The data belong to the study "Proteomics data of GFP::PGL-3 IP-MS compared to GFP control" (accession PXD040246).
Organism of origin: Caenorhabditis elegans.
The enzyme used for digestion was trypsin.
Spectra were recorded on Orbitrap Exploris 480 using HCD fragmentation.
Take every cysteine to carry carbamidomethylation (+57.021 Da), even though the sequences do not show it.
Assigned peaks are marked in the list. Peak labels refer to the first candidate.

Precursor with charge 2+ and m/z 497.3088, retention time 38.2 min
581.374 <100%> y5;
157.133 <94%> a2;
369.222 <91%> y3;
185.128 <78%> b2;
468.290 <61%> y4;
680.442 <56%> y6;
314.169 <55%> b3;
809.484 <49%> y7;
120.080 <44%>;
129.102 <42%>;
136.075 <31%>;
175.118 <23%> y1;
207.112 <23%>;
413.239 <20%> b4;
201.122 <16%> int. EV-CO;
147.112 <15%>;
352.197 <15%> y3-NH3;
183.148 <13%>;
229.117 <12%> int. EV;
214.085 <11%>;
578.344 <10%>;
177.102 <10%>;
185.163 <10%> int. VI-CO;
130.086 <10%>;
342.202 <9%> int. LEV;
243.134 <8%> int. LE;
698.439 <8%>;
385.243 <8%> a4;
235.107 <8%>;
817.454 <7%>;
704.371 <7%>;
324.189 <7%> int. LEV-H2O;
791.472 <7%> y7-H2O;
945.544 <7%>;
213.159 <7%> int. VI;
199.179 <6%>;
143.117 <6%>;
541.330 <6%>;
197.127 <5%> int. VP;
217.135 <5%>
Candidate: ALEVIVPPR (firm, 99%)
Molecular formula: C46H80N12O12 | Calculated mass: 992.6019 Da | Bond coverage: 6 of 8 | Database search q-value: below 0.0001 | From protein: RING-type domain-containing protein (CELE_R74.8, O45722) | Location: 113-121 | Organism: Caenorhabditis elegans | Observed mass: 992.603 Da | Residues whose order the peaks leave open: A1-L2